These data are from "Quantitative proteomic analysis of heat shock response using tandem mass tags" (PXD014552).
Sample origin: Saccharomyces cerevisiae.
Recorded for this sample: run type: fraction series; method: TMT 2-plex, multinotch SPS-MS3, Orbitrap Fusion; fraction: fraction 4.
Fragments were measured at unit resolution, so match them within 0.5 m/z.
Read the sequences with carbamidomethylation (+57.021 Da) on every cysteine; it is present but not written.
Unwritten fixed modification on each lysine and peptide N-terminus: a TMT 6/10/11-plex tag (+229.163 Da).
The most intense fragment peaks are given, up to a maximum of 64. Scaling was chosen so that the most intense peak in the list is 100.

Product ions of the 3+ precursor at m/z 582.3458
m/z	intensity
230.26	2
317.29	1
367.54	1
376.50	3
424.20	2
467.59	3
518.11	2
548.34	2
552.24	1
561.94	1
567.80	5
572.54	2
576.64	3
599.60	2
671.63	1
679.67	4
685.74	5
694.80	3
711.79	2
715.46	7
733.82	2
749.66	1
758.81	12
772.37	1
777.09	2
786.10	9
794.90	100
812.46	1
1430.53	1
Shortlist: no peptide assigned